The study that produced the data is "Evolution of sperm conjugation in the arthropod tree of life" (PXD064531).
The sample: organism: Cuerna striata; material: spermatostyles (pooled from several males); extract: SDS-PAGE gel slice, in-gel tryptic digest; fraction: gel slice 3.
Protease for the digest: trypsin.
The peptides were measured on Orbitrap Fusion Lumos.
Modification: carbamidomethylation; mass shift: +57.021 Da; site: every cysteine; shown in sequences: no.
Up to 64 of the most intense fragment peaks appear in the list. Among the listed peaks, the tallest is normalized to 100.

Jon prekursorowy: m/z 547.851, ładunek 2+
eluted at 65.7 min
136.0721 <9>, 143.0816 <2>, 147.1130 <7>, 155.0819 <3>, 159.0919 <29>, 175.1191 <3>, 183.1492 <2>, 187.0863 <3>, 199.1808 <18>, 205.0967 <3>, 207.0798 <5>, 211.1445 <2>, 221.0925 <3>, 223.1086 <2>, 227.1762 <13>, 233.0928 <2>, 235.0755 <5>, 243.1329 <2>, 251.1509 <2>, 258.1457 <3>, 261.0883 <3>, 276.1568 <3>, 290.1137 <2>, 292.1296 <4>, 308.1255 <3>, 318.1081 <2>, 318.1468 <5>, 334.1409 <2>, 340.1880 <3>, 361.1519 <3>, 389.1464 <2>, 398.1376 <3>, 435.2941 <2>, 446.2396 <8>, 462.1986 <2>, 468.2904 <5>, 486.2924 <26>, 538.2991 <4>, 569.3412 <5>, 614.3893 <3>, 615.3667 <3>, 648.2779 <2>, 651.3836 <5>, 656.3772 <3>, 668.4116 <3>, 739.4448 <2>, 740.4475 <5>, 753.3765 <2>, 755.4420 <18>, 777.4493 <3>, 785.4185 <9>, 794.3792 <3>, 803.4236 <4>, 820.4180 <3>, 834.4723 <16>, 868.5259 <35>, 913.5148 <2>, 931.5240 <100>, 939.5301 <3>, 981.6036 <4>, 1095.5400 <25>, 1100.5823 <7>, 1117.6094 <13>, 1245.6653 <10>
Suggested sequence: ILLSVTHIAK
Probability correct: 99%
Intensity explained: 23%
Bonds covered: 7 of 9
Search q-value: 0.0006
Source protein: BLUF domain-containing protein (g.17420, A0A1B6GFK8)
Protein positions: 120-129
Precursor neutral mass: 1093.687 Da
Residues whose order the peaks leave open: H7-A9
Assigned peaks:
147.1130: y1
199.1808: a2
227.1762: b2
468.2904: y4
569.3412: y5
651.3836: y6-NH3
668.4116: y6
755.4420: y7
868.5259: y8
981.6036: y9
Likely interfering peptide: M(+15.99)SYGAWPGYKPIEK (3+, m/z 548.27): b2 235.0755, y2 276.1568, b3 398.1376, y4 486.2924, y5 614.3893, y6 777.4493, y7 834.4723, y8 931.5240, y9 1117.6094, y11 1245.6653